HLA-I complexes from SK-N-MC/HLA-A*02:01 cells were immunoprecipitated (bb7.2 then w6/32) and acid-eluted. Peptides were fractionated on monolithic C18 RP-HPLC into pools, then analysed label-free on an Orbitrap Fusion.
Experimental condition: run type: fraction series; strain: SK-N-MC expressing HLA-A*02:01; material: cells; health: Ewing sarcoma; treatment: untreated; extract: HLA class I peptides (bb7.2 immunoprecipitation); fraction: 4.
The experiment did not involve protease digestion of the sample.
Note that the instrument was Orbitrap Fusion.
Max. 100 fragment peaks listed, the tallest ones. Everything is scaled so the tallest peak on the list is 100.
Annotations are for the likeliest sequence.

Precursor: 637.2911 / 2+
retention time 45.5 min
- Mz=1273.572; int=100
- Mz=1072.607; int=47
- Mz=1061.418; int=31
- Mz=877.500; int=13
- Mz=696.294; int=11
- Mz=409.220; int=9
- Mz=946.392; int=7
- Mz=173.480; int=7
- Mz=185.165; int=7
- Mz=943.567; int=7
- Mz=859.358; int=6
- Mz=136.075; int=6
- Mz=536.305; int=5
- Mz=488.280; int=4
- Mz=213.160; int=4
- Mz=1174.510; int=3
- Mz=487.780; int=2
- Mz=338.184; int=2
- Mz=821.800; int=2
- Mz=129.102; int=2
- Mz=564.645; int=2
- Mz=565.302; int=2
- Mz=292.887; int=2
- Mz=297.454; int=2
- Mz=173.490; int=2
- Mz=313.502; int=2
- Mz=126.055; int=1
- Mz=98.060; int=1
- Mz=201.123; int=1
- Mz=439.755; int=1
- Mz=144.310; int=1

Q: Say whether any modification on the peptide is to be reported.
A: No, nothing to report.

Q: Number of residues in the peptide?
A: Residue count: 11.

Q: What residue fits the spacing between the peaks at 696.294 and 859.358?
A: Between the peaks lies a gap of 163.064, matching tyrosine (Y), for which the residue mass is 163.063.

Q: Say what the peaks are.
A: 409.220 [y3], 696.294 [y6], 859.358 [y7], 946.392 [y8], 1061.418 [y9], 1174.510 [y10], 213.160 [b2], 185.165 [a2], 1273.572 [precursor], 136.075 [Y immonium]

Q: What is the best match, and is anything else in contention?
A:
#1 VLDSYGDDYRA [0.99]

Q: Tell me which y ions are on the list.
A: y3, y6, y7, y8, y9 and y10.

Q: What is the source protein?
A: TCF3 fusion partner (TFPT, P0C1Z6), residues 123 to 133.